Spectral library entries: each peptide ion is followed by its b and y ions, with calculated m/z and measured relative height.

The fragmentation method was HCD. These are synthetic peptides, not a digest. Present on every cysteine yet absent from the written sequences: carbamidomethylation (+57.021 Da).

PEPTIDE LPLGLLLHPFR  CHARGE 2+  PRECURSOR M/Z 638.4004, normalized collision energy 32
```
175.119[12%] (y1);
211.144[49%] (b2);
322.187[3%] (y2);
324.228[7%] (b3);
335.195[2%] (y5++);
381.250[38%] (b4);
391.737[3%] (y6++);
419.240[59%] (y3);
448.279[3%] (y7++);
476.790[17%] (y8++);
494.334[25%] (b5);
533.332[15%] (y9++);
551.345[1%] (b10++);
556.299[60%] (y4);
581.858[100%] (y10++);
607.418[21%] (b6);
669.383[52%] (y5);
720.502[4%] (b7);
782.467[55%] (y6);
857.561[6%] (b8);
895.551[15%] (y7);
952.573[77%] (y8);
1065.657[52%] (y9);
1101.682[1%] (b10);
1162.709[11%] (y10)
```

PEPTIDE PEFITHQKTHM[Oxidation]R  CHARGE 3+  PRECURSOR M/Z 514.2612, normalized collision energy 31
```
175.119[16%] (y1);
227.103[53%] (b2);
374.171[17%] (b3);
427.214[8%] (b7++);
459.213[10%] (y3);
477.240[18%] (y7++);
487.255[14%] (b4);
527.764[24%] (y8++);
560.261[17%] (y4);
584.306[16%] (y9++);
657.840[100%] (y10++);
688.356[13%] (y5);
722.362[49%] (y11++);
725.362[6%] (b6);
816.414[12%] (y6)
```

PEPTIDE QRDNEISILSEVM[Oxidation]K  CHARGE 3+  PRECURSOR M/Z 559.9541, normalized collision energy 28
```
147.113[35%] (y1);
294.148[9%] (y2);
322.143[15%] (b5++);
361.691[11%] (y6++);
378.685[10%] (b6++);
393.217[12%] (y3);
422.201[18%] (b7++);
478.743[6%] (b8++);
514.237[6%] (b4);
522.259[17%] (y4);
609.291[87%] (y5);
643.279[100%] (b5);
722.375[95%] (y6);
756.363[31%] (b6);
775.398[9%] (y13++);
835.459[17%] (y7);
843.396[40%] (b7);
922.491[49%] (y8);
956.480[33%] (b8)
```

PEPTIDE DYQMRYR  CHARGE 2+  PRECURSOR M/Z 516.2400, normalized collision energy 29
```
175.119[9%] (y1);
279.098[5%] (b2);
313.166[1%] (y4++);
338.182[5%] (y2);
377.195[4%] (y5++);
407.156[4%] (b3);
458.727[100%] (y6++);
494.283[1%] (y3);
625.324[2%] (y4);
694.298[4%] (b5);
753.382[1%] (y5);
857.361[3%] (b6)
```